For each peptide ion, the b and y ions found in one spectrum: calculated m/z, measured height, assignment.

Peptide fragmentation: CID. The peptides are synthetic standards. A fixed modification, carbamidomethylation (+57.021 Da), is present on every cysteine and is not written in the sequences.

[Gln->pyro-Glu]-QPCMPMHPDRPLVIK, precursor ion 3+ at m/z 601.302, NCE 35
209.092 20 b2
260.197 30 y2
359.265 20 y3
363.255 10 y6(2+)
369.123 569 b3
420.769 40 y7(2+)
469.295 180 y8(2+)
472.349 30 y4
500.163 60 b4
537.825 130 y9(2+)
539.201 20 b9(2+)
569.402 60 y5
617.252 10 b10(2+)
651.871 999 y11(2+)
665.778 20 b11(2+)
717.391 220 y12(2+)
722.320 30 b12(2+)
725.503 40 y6
728.256 10 b6
771.854 160 b13(2+)
797.407 140 y13(2+)
828.396 180 b14(2+)
840.530 10 y7
845.933 30 y14(2+)
865.315 70 b7
937.583 60 y8
1077.395 10 b9

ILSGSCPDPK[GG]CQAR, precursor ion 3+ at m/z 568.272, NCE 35
227.175 60 b2
437.222 240 y6(2+)
534.245 30 y4
543.261 30 y8(2+)
623.277 20 y9(2+)
666.793 10 y10(2+)
695.304 40 y11(2+)
738.820 999 y12(2+)
795.362 40 y13(2+)
830.371 40 b8
873.436 20 y6

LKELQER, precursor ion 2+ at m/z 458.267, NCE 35
175.119 50 y1
242.186 170 b2
304.162 30 y2
371.229 110 b3
401.725 300 y6(2+)
432.220 100 y3
484.313 20 b4
545.304 240 y4
612.372 10 b5
674.347 999 y5
741.414 70 b6
802.442 20 y6

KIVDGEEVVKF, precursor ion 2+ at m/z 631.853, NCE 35
242.186 40 b2
294.181 190 y2
341.255 50 b3
393.250 60 y3
404.216 10 y7(2+)
435.732 20 b8(2+)
456.282 270 b4
461.729 10 y8(2+)
485.266 50 b9(2+)
492.318 60 y4
511.264 20 y9(2+)
513.303 40 b5
549.314 490 b10(2+)
567.806 120 y10(2+)
621.361 80 y5
642.346 40 b6
750.403 40 y6
771.388 160 b7
807.425 509 y7
870.457 320 b8
922.452 170 y8
969.525 999 b9
1021.520 430 y9
1097.620 70 b10
1134.604 240 y10

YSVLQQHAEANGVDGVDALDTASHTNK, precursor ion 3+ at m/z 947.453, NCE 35
329.169 10 y6(2+)
350.171 60 b3
362.203 100 y3
379.693 20 y7(2+)
428.719 40 b7(2+)
437.207 20 y8(2+)
463.255 70 b4
464.238 40 b8(2+)
493.749 60 y9(2+)
499.262 130 y4
528.759 40 b9(2+)
529.267 110 y10(2+)
564.278 70 b10(2+)
586.294 400 y5
586.781 210 y11(2+)
591.314 70 b5
621.299 80 b11(2+)
636.315 70 y12(2+)
649.810 60 b12(2+)
657.331 270 y6
664.826 290 y13(2+)
699.344 50 b13(2+)
719.372 150 b6
722.339 110 y14(2+)
756.857 150 b14(2+)
758.379 599 y7
771.873 70 y15(2+)
785.368 250 b15(2+)
800.384 220 y16(2+)
834.902 270 b16(2+)
856.431 380 b7
857.406 380 y17(2+)
873.406 909 y8
892.416 410 b17(2+)
927.468 450 b8
927.935 340 b18(2+)
957.445 40 y19(2+)
984.477 150 b19(2+)
986.490 569 y9
992.964 420 y20(2+)
1041.990 90 b20(2+)
1056.511 350 b9
1057.527 569 y10
1061.493 500 y21(2+)
1092.514 110 b21(2+)
1125.523 300 y22(2+)
1127.548 290 b10
1128.032 310 b22(2+)
1171.548 80 b23(2+)
1172.554 999 y11
1189.552 190 y23(2+)
1240.078 140 b24(2+)
1241.591 340 b11
1246.094 210 y24(2+)
1271.623 300 y12
1290.602 230 b25(2+)
1295.628 70 y25(2+)
1298.612 110 b12
1328.644 400 y13
1339.144 70 y26(2+)
1347.623 180 b26(2+)
1397.681 300 b13
1443.671 280 y14
1512.708 180 b14
1542.740 20 y15
1569.729 30 b15
1599.761 10 y16
1668.798 40 b16
1783.825 40 b17
1784.841 60 y18
1854.862 20 b18

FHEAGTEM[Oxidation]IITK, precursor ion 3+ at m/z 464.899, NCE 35
147.113 143 y1
237.668 57 y4(2+)
248.160 571 y2
271.622 57 b5(2+)
285.135 228 b2
311.186 257 y5(2+)
322.145 114 b6(2+)
361.245 771 y3
375.707 143 y6(2+)
386.667 257 b7(2+)
414.177 114 b3
426.231 228 y7(2+)
460.184 57 b8(2+)
474.329 999 y4
485.214 143 b4
490.260 57 y9(2+)
516.726 285 b9(2+)
542.236 114 b5
554.781 57 y10(2+)
573.268 885 b10(2+)
621.364 828 y5
623.311 514 y11(2+)
643.283 114 b6
750.407 143 y6
772.326 57 b7

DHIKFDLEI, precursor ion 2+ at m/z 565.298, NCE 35
253.093 230 b2
261.145 30 y2
366.177 150 b3
374.229 20 y3
378.687 20 b6(2+)
382.713 20 y6(2+)
435.229 80 b7(2+)
489.255 20 y4
494.272 30 b4
499.751 999 b8(2+)
507.785 200 y8(2+)
636.324 10 y5
641.341 30 b5
756.367 80 b6
764.419 180 y6
869.452 200 b7
877.503 210 y7
998.494 170 b8

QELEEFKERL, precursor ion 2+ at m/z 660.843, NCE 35
258.108 84 b2
288.203 211 y2
346.708 28 y5(2+)
371.193 98 b3
411.229 70 y6(2+)
417.246 338 y3
475.751 84 y7(2+)
500.235 42 b4
532.293 380 y8(2+)
545.341 310 y4
595.296 999 b9(2+)
596.814 352 y9(2+)
629.278 113 b5
692.409 506 y5
776.346 42 b6
821.452 408 y6
904.441 42 b7
950.494 253 y7
1033.484 28 b8
1063.578 380 y8

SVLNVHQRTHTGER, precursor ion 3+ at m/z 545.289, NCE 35
175.119 20 y1
187.108 50 b2
300.192 20 b3
414.235 20 b4
428.723 50 y7(2+)
462.231 40 y4
467.764 20 b8(2+)
492.752 110 y8(2+)
513.303 70 b5
518.288 30 b9(2+)
561.282 220 y9(2+)
586.818 30 b10(2+)
599.290 20 y5
610.816 110 y10(2+)
637.342 20 b11(2+)
650.362 40 b6
667.837 260 y11(2+)
700.337 20 y6
724.379 999 y12(2+)
730.374 90 b13(2+)
778.421 20 b7

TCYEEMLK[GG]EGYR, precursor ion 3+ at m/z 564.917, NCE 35
175.119 40 y1
262.086 180 b2
262.627 30 y4(2+)
338.182 60 y2
383.696 280 y5(2+)
395.204 330 y3
425.149 30 b3
440.238 170 y6(2+)
505.758 90 y7(2+)
524.246 460 y4
554.192 90 b4
570.279 20 y8(2+)
585.252 40 b8(2+)
634.801 60 y9(2+)
649.773 30 b9(2+)
678.284 20 b10(2+)
683.234 80 b5
716.332 999 y10(2+)
759.816 20 b11(2+)
766.384 170 y5
796.348 150 y11(2+)
814.275 90 b6
879.468 50 y6
927.359 90 b7
1010.509 10 y7
1139.551 10 y8

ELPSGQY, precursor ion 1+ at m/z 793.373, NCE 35
310.140 10 y2
367.161 10 y3
551.246 999 y5
612.299 130 b6